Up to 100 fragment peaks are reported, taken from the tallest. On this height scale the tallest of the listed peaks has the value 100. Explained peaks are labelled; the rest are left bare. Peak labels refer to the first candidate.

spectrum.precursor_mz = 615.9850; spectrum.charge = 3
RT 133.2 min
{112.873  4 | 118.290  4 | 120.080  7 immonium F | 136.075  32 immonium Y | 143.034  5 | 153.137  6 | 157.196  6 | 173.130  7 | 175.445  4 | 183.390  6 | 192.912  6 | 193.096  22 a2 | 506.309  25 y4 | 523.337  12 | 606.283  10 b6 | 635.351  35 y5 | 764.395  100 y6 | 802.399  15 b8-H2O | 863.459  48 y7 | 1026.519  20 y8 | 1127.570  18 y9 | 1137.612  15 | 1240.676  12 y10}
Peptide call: GYGSQLLTYVEEAFLR
Reliability: very likely
Elemental formula: C85H128N20O26
Monoisotopic mass: 1844.9309 Da
Mass error: +1.2 ppm
Intensity explained: 82%
Bonds covered: 7 of 15
Observed mass: 1844.933 Da

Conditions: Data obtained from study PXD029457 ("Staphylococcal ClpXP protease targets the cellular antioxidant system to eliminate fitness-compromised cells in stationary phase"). Organism(s): Staphylococcus aureus. Digestion of the proteins employed trypsin. The instrument in this experiment was Orbitrap Fusion Lumos.